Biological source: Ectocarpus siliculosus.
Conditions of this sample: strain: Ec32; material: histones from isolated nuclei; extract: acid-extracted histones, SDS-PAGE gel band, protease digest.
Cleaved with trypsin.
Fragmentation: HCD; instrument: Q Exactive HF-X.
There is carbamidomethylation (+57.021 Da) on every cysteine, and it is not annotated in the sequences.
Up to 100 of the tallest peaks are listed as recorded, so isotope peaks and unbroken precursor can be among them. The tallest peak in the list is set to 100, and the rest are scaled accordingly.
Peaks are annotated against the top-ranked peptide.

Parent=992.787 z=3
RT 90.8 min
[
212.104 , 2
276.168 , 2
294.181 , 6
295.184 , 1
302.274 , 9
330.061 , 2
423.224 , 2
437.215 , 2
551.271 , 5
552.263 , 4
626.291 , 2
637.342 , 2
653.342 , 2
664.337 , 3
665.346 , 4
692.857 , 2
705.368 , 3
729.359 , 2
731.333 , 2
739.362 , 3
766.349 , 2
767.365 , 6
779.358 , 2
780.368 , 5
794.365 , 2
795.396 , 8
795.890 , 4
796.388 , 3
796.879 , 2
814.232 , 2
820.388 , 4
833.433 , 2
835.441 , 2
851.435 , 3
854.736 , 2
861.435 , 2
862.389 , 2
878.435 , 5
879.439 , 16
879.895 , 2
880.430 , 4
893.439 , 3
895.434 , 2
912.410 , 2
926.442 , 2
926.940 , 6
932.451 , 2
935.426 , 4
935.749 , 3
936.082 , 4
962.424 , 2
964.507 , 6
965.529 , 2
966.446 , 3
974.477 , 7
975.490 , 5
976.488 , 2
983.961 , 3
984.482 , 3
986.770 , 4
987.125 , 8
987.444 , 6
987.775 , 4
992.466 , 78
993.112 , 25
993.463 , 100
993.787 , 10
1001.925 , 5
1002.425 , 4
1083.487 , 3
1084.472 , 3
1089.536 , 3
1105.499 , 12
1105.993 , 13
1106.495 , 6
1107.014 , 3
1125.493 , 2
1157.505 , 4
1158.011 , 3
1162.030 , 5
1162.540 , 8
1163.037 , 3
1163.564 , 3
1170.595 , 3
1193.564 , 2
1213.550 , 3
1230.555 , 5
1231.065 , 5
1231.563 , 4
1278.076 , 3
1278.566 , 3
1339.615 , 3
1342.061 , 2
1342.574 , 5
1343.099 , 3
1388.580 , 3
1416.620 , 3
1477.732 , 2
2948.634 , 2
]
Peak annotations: {"294.18": "y2 +FK", "423.22": "y3 +E", "1089.54": "y8", "795.40": "y12++", "926.44": "y14++ +FD", "983.96": "y15++ +D", "1105.50": "y18++ +GGE", "1162.03": "y19++ +L", "1230.56": "y20++ +H", "767.37": "b8", "1125.49": "b12", "1001.93": "b19++", "1213.55": "b22++ +YFL", "1170.60": "y9-H2O", "729.36": "y11-H2O++", "935.43": "b18-H2O++", "986.77": "precursor-H2O+++", "987.13": "precursor-NH3+++", "295.18": "y2 isotope", "1002.43": "b19++ isotope", "1105.99": "y18++ isotope", "1106.50": "y18++ 2nd isotope", "1162.54": "y19++ isotope", "1163.04": "y19++ 2nd isotope", "1231.07": "y20++ isotope", "1231.56": "y20++ 2nd isotope"}
Proposed peptides:
1) ATAGDTHLGGEDFDNRMVDYFLQEFK 90%
PTMs: none; Elemental formula: C131H190N34O44S; Calculated mass: 2975.3396 Da; Explained intensity: 23%; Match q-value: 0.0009; Protein: Molecular chaperones HSP70/HSC70, HSP70 superfamily (HSP, D8LI58); Taxon: Ectocarpus siliculosus; Observed mass: 2975.339 Da